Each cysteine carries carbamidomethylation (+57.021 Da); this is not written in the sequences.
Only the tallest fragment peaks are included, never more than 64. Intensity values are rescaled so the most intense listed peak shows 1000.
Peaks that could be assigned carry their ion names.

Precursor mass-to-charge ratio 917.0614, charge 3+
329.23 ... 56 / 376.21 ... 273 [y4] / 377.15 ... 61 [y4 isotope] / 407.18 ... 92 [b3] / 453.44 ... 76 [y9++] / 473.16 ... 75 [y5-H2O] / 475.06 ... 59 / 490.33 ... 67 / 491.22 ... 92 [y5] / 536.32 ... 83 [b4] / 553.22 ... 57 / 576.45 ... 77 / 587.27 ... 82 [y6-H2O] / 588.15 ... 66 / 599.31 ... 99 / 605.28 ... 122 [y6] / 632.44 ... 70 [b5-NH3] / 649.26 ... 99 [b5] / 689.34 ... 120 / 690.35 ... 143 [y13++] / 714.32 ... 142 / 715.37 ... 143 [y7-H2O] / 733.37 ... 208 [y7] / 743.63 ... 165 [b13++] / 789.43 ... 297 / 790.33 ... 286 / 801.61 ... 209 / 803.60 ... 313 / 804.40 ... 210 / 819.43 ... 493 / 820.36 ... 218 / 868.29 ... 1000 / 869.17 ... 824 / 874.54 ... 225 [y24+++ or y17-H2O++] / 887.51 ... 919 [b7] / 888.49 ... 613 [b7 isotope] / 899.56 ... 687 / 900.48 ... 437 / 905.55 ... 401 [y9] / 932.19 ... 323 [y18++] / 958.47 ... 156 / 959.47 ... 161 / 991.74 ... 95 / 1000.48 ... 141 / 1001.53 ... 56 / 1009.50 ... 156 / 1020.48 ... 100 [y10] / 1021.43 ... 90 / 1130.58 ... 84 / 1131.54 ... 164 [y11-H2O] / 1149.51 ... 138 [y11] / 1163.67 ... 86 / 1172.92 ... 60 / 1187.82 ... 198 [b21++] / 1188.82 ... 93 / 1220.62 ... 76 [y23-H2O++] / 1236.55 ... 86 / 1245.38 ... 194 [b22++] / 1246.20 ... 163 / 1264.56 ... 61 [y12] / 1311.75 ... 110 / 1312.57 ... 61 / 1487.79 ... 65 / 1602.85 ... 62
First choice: KYDEITHPPSTTDDEN[Deamidated]GDKNDN[Deamidated]GGK - very likely; KYDEITHPPSTTDDEN[Deamidated]GDKN[Deamidated]DNGGK - long shot
PTMs: deamidation on N16 and deamidation on N22 | Chemical formula: C112H169N31O50 | Intensity explained: 41% | Source protein: SWI/SNF complex subunit SWI3 (SWI3, P32591) | Organism: Saccharomyces cerevisiae | Precursor neutral mass: 2748.162 Da

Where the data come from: Sample from Saccharomyces cerevisiae. Conditions of this sample: material: Snf2-GFP affinity purification; extract: GFP nanobody pull-down, in-gel trypsin digest. The digestion used trypsin. Recorded on Orbitrap Fusion. MS2 resolution: low (0.5 m/z tolerance).